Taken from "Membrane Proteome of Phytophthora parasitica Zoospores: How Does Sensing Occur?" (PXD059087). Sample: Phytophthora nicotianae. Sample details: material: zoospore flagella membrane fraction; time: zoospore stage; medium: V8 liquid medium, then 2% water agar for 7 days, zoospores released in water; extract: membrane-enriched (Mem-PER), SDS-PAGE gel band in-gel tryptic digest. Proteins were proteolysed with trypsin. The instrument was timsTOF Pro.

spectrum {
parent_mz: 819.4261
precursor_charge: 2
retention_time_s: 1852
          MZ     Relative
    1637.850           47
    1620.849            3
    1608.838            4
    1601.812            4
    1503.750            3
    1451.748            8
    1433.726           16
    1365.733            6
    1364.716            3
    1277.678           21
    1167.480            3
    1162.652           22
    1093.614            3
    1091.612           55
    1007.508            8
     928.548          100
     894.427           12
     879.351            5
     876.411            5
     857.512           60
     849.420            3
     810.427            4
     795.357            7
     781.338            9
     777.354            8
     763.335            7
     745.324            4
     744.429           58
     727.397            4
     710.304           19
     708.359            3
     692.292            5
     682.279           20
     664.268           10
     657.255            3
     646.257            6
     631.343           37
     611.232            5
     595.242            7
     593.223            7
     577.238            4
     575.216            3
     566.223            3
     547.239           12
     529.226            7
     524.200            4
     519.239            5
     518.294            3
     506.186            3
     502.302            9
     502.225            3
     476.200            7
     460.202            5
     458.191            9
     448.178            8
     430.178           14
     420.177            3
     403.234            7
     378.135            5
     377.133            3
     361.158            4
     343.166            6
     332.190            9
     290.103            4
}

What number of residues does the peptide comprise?
The peptide is 16 residues long.

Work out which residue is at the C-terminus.
The residue is lysine (K).

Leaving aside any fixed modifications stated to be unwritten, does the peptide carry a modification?
No, there is none to report.

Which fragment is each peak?
332.19 = y3 | 343.17 = b4-18 | 377.13 = internal-SSSD | 403.23 = y4 | 458.19 = b5-18 | 476.20 = b5 | 502.30 = y5 | 519.24 = a6 | 529.23 = b6-18 | 547.24 = b6 | 631.34 = y6 | 692.29 = b7-18 | 710.30 = b7 | 727.40 = y7-17 | 744.43 = y7 | 763.34 = b8-18 | 781.34 = b8 | 810.43 = p-18(2+) | 857.51 = y8 | 876.41 = b9-18 | 894.43 = b9 | 928.55 = y9 | 1007.51 = b10 | 1091.61 = y10 | 1162.65 = y11 | 1277.68 = y12 | 1364.72 = y13 | 1433.73 = y14-18 | 1451.75 = y14 | 1637.85 = p

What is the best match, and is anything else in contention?
VSSSDAYALIEVAGQK
Match probability: 99%
Close rivals: n/a

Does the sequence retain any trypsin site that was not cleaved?
No site was missed.

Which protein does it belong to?
C2 domain-containing protein (L917_12426, W2KVV7), residues 84 to 99 (other genes whose proteins hold it: 4).

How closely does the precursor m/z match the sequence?
Calculated m/z: 819.4227; error: +4.2 ppm.